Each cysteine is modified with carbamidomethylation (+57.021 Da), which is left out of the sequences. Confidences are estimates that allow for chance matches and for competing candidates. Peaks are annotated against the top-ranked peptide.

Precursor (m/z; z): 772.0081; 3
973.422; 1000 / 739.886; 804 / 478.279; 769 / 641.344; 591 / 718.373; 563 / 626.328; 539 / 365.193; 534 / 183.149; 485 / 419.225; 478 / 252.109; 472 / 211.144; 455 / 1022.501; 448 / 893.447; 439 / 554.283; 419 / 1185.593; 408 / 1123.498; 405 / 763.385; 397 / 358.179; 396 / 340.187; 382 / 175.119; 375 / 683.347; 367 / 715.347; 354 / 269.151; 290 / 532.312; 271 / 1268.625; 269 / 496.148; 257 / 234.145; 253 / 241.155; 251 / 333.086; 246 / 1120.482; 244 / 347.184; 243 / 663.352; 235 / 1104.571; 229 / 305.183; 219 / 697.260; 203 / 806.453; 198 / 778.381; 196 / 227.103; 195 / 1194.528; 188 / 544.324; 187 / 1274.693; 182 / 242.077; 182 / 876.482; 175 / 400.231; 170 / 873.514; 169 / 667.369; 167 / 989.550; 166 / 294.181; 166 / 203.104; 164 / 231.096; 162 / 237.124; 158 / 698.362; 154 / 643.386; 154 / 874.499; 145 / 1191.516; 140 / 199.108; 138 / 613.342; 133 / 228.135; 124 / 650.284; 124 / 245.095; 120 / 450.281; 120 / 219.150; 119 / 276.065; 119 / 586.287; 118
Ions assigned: y2 = 234.15; b2 = 252.11; y3 = 305.18; internal-GCD = 333.09; b3-H2O = 347.18; b3 = 365.19; y4 = 419.23; a4 = 450.28; b4 = 478.28; internal-YGCD = 496.15; y5 = 532.31; b5 = 641.34; y6 = 663.35; b6 = 698.36; y7 = 778.38; b8 = 973.42; b9 = 1120.48; y10 = 1123.50; b10 = 1191.52; y11 = 1194.53
Candidate: HNILYGCDFATEDDMLNASK, 99%
Mods: only the fixed ones
Chemical formula: C98H148N26O35S2
Calculated monoisotopic mass: 2313.0042 Da
Bond coverage: 14 of 19
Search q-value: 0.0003
Source protein: ABC-type antigen peptide transporter (haf-2, O02086)
Protein positions: 620-639
Taxon: Caenorhabditis elegans
Measured neutral mass: 2313.002 Da

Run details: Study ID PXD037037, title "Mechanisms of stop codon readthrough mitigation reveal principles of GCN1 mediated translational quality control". The study's record names Caenorhabditis elegans and Homo sapiens. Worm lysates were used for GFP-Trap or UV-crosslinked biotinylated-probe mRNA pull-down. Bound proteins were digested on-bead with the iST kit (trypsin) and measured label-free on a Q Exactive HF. The digesting enzyme was trypsin. Recorded with HCD fragmentation (instrument: Q Exactive HF).